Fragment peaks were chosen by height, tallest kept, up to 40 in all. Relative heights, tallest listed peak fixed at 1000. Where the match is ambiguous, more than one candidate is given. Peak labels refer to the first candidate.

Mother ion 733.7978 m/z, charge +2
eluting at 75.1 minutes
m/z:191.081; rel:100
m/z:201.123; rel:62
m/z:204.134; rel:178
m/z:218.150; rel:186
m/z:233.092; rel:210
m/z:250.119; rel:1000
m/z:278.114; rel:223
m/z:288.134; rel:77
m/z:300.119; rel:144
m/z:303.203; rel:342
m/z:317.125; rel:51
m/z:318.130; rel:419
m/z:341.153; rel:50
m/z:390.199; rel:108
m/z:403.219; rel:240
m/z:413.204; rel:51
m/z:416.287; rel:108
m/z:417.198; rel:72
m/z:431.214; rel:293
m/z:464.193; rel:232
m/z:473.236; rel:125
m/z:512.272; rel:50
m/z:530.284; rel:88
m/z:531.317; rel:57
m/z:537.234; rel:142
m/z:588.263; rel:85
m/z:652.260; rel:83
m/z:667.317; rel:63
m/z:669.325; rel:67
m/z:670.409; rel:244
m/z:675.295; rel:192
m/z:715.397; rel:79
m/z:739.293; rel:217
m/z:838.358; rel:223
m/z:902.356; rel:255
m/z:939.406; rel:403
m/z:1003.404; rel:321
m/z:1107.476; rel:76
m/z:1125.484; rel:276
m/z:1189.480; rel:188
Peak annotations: 218.150 is y2 +AK; 390.199 is y4 +GD; 537.234 is y5 +M[Oxidation]; 652.260 is y6 +D; 739.293 is y7 +S; 902.356 is y8 +Y; 1003.404 is y9 +T; 1189.480 is y10 +W; 278.114 is b2 +NY; 464.193 is b3 +W; 201.123 is y2-NH3; 473.236 is y5-CH4SO; 588.263 is y6-CH4SO; 675.295 is y7-CH4SO; 838.358 is y8-CH4SO; 939.406 is y9-CH4SO; 1125.484 is y10-CH4SO; 250.119 is a2; 288.134 is int. WT
Candidate: NYWTYSDM[Oxidation]GDAK (prob. 99%)
Mods: oxidation on M8
Chemical formula: C64H87N15O23S
Calculated monoisotopic mass: 1465.5820 Da
Precursor mass error: -0.6 ppm
Intensity explained: 60%
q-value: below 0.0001
Species: Chlorobaculum tepidum
Precursor neutral mass: 1465.581 Da
Order taken from the database: N1-Y2, G9-D10, A11-K12

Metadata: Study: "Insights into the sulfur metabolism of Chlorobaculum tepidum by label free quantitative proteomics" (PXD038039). Species: Chlorobaculum tepidum TLS. Recorded for this sample: material: whole cell lysate; time: 40 hours post incubation. The proteins had been digested by trypsin. Precursor fragmentation: HCD.